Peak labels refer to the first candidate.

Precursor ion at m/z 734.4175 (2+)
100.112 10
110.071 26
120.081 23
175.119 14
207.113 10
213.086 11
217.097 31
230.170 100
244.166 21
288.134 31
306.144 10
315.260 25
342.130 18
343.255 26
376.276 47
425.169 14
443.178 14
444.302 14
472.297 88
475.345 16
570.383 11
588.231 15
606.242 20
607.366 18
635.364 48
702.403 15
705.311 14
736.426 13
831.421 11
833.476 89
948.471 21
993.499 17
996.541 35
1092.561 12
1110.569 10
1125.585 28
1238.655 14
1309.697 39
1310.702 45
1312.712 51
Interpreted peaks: 230.17 cleaved tag, 472.30 b2, 635.36 b3, 376.28 y1, 996.54 y6, 1125.59 y7, 343.26 b1, 315.26 a1, 607.37 a3, 993.50 b6, 475.35 y2, 444.30 a2, 736.43 y4, 1092.56 b7
Plausible peptides:
1. (+229.16)-LEYPTC(+57.02)VK(+229.16) | confident, 99%
Modified residues: a TMT 6/10/11-plex tag on the N-terminus, carbamidomethylation on C6 and a TMT 6/10/11-plex tag on K8; Theoretical neutral mass: 1466.8209 Da; Intensity explained: 45%; Bond coverage: 6 of 7; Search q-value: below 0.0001; From protein: Sushi domain-containing protein (LOC101085428, A0ABI7WAM4); Residues: 330-337

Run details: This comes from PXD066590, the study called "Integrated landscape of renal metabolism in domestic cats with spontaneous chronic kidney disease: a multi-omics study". Source organism: Felis catus. Recorded for this sample: material: kidney cortex. Protease: trypsin. Instrument used: Orbitrap Fusion Lumos.